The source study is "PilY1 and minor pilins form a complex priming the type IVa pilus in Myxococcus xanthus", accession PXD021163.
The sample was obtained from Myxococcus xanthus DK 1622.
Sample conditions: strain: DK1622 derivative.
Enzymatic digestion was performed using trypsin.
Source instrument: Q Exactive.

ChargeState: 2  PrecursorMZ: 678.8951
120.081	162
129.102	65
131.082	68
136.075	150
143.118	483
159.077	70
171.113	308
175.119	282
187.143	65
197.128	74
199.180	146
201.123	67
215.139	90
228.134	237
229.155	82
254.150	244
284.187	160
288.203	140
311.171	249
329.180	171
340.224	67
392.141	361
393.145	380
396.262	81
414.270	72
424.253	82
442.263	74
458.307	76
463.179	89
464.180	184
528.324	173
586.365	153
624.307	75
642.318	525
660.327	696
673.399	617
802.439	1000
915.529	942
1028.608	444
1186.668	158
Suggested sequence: GLGTLLESQGLIR - very high
Elemental formula: C59H105N17O19 | Precursor mass error: -1.2 ppm | Intensity explained: 61% | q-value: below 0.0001 | Protein: Endolytic murein transglycosylase (agmT, Q1CXZ8) | Position in protein: 54-66 | Taxon: Myxococcus xanthus | Measured neutral mass: 1355.776 Da | Stretches of unproven order: G1-L2, G10-L11
Annotation: internal-GT-CO 131.082 | a2 143.118 | internal-GT 159.077 | b2 171.113 | y1 175.119 | internal-TL-CO 187.143 | internal-TL-H2O 197.128 | internal-TL 215.139 | b3 228.134 | y2 288.203 | b4-H2O 311.171 | b4 329.180 | a5 414.270 | b5-H2O 424.253 | b5 442.263 | y4 458.307 | y5 586.365 | y6 673.399 | y7 802.439 | y8 915.529 | y9 1028.608 | y11 1186.668